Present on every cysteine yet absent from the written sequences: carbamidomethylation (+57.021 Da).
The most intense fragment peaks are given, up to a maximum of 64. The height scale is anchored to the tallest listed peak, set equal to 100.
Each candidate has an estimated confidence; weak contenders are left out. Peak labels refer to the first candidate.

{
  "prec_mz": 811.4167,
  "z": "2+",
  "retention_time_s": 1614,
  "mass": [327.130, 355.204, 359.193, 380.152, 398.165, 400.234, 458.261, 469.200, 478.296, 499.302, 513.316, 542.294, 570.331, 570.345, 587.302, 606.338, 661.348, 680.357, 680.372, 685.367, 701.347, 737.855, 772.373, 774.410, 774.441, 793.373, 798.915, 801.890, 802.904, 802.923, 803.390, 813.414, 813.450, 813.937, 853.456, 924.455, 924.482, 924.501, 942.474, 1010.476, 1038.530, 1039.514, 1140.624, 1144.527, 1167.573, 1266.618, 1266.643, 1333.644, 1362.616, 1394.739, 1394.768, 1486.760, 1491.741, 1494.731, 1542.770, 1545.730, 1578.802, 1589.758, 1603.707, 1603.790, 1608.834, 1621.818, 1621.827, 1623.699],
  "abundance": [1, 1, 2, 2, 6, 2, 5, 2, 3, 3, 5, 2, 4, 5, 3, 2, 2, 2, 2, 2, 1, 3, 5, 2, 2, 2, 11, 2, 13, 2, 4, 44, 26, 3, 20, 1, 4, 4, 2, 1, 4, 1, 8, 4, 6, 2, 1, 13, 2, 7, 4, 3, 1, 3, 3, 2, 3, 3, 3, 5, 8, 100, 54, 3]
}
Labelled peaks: y4 478.296 | y6 680.357 | y9 1010.476 | y12 1266.618 | b9 942.474 | b11 1144.527 | b9-H2O 924.455 | prec-NH3++ 802.904 | prec 1621.818
Likeliest peptide: KQVAANSQDSDALFK
Certainty: 90%
Mods: none
Chemical formula: C69H112N20O25
Theoretical neutral mass: 1620.8107 Da
Mass error: +5.0 ppm
Share of listed intensity explained: 28%
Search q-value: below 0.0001
Protein: Tetratricopeptide repeat protein (D1632_17585, A0A3M7L824)
Protein's organism: Chryseobacterium nematophagum
Neutral mass: 1620.819 Da
Order not shown by the fragments: K1-V3, A4-N6, S7-D9, S10-D11, A12-K15

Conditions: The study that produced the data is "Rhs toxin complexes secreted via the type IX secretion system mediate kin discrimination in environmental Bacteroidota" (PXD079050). Species: Chryseobacterium nematophagum. Sample conditions: material: culture supernatant (secreted proteins); genotype: wild type; time: overnight culture; extract: TCA precipitation. The protease used was trypsin. Mass spectrometer: timsTOF HT.